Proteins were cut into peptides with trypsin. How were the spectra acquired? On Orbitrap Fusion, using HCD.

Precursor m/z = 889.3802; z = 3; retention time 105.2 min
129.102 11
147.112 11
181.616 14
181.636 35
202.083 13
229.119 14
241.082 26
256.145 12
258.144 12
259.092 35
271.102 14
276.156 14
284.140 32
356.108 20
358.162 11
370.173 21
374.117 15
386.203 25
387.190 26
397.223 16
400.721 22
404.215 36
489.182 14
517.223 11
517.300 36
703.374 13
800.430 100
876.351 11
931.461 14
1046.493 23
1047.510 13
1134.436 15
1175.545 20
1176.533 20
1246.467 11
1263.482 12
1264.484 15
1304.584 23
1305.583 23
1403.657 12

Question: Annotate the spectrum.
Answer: 147.112 y1 +K | 276.156 y2 +E | 404.215 y3 +Q | 517.300 y4 +I | 703.374 y5 +W | 800.430 y6 +P | 400.721 y6++ | 931.461 y7 +M | 1046.493 y8 +D | 1175.545 y9 +E | 1304.584 y10 +E | 1403.657 y11 +V | 202.083 b2 +NS | 517.223 b5 +SVE | 876.351 b8 +EET | 1134.436 b10 +EE | 1263.482 b11 +E | 129.102 y1-H2O | 258.144 y2-H2O | 386.203 y3-H2O | 387.190 y3-NH3 | 271.102 b3-H2O | 370.173 b4-H2O | 1246.467 b11-NH3 | 229.119 int. VE | 241.082 int. EE-H2O | 256.145 int. PW-CO | 259.092 int. EE | 284.140 int. PW | 356.108 int. EED-H2O | 358.162 int. VEE | 374.117 int. EED | 397.223 int. PWI | 489.182 int. EEET | 1264.484 b11 iso1 | 1305.583 y10 iso1

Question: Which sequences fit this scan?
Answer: NSSVEEETEEEVEEDMPWIQEK (confidence 99%)

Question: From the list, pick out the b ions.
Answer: b2, b5, b8, b10 and b11.

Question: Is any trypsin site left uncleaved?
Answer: None were missed.

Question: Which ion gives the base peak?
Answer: The peak at m/z 800.430 is assigned to y6, which represents the last 6 residues (PWIQEK), charge 1+.

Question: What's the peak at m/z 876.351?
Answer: Peak at m/z 876.351, assigned b8: the first 8 residues (NSSVEEET), charge 1+.